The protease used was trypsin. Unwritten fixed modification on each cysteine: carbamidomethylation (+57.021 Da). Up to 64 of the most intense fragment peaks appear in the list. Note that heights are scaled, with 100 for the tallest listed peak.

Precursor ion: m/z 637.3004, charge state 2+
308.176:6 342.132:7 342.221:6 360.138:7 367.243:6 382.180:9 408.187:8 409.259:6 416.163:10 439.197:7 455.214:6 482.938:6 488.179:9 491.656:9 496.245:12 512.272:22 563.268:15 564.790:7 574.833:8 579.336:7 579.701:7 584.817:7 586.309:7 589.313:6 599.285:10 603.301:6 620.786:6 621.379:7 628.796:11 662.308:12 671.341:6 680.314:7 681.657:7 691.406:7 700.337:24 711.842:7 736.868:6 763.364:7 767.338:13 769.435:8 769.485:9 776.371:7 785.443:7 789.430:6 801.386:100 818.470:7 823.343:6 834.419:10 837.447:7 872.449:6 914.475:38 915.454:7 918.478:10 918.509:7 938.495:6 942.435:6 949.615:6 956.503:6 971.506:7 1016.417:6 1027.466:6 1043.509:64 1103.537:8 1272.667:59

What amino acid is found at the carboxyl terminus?
Arginine, written R.

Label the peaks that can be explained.
599.285 [y4], 700.337 [y5], 801.386 [y6], 914.475 [y7], 1043.509 [y8], 360.138 [b3], 342.132 [b3-H2O], 455.214 [b4-H2O], 628.796 [precursor-NH3(2+)]

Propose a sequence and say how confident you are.
TEELTTNYFR
Assignment confidence: 0.99
Could also be: -

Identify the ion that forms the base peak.
The peak at m/z 801.386 is assigned to y6, which represents the last 6 residues (TTNYFR), charge 1+.

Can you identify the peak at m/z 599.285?
The ion observed at m/z 599.285 is y4. It represents the last 4 residues (NYFR), charge 1+.